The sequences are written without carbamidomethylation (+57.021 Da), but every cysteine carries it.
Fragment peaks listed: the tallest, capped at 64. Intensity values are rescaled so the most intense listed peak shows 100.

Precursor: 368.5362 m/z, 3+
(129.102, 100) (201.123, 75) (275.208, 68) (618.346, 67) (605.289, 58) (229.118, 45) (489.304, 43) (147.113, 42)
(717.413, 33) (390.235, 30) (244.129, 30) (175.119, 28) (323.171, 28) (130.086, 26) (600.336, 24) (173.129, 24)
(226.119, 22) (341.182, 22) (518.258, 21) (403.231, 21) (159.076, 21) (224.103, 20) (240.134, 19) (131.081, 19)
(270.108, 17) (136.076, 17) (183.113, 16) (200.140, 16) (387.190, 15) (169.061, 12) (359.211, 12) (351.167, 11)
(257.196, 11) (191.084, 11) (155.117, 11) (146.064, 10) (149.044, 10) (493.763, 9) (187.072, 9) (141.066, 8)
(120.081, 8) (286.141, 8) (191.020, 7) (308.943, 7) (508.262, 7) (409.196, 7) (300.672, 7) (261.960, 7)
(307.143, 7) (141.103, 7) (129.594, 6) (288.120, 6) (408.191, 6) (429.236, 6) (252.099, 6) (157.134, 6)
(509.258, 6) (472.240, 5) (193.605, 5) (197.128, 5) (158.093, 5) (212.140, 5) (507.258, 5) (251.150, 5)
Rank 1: VEGTVEVDKK
Estimated probability: 99%
Molecular formula: C47H82N12O18
Theoretical neutral mass: 1102.5870 Da
Precursor mass error: -0.2 ppm
Matched intensity: 61%
Bond coverage: 8 of 9
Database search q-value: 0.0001
Precursor neutral mass: 1102.587 Da
Identified fragments: 129.10 is y1-18 | 201.12 is a2 | 275.21 is y2 | 618.35 is y5 | 229.12 is b2 | 489.30 is y4 | 147.11 is y1 | 717.41 is y6 | 390.24 is y3 | 244.13 is int(DK) | 130.09 is y1-17 | 600.34 is y5-18 | 159.08 is int(GT) | 131.08 is int(GT-28) | 270.11 is int(EGT-18) | 387.19 is b4 | 169.06 is int(EG-18) | 359.21 is y6^2+ | 257.20 is y2-18 | 493.76 is y9-18^2+ | 187.07 is int(EG) | 141.07 is int(GT-18) | 286.14 is b3 | 300.67 is y5-18^2+ | 129.59 is y2-17^2+ | 288.12 is int(EGT) | 429.24 is y8-18^2+ | 472.24 is int(EVDK)

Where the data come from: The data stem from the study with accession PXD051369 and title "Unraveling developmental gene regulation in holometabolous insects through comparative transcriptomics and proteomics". Sample source (organism): Bombyx mori. Sample details: material: whole animal; time: egg, freshly laid (white); stage: egg. The digesting enzyme was trypsin. Fragmentation was carried out by HCD, with Orbitrap Exploris 480 as the instrument.